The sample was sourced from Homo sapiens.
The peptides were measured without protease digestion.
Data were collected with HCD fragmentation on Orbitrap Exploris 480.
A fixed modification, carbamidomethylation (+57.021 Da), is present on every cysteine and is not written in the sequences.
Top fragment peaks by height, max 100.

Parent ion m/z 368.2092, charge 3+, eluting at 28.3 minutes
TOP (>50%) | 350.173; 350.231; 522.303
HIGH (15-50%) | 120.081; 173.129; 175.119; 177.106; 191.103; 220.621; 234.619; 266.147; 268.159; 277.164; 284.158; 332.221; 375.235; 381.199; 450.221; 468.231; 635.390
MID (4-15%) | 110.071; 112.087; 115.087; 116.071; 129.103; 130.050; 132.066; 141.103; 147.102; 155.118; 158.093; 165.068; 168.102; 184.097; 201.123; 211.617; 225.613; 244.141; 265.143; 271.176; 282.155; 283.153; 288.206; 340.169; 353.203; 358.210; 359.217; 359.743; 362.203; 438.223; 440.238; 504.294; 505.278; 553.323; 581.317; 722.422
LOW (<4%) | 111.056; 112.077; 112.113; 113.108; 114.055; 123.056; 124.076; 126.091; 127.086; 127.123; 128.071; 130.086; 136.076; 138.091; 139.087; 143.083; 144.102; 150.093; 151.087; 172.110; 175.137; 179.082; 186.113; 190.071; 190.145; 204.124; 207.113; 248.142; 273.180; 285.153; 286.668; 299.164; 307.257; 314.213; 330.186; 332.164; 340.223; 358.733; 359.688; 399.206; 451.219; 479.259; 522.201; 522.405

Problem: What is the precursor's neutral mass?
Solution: The calculation (m/z − 1.00728) × 3 returns 1101.606 Da.

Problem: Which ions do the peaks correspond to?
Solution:
* 175.12 = y1 +R
* 288.21 = y2 +I
* 375.24 = y3 +S
* 522.30 = y4 +F
* 635.39 = y5 +I
* 722.42 = y6 +S
* 244.14 = b2 +RS
* 381.20 = b3 +H
* 191.10 = b3^2
* 468.23 = b4 +S
* 234.62 = b4^2
* 581.32 = b5 +I
* 158.09 = y1-NH3
* 271.18 = y2-NH3
* 358.21 = y3-NH3
* 504.29 = y4-H2O
* 505.28 = y4-NH3
* 450.22 = b4-H2O
* 225.61 = b4-H2O^2
* 282.16 = b5-H2O^2
* 399.21 = b7-H2O^2
* 353.20 = a3
* 440.24 = a4
* 553.32 = a5
* 362.20 = p-H2O^3
* 173.13 = SI-CO internal
* 201.12 = SI internal
* 110.07 = imm(H)
* 112.09 = imm(R-NH3)
* 120.08 = imm(F)

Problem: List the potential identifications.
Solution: RSHSIFSIR
Reliability: 99%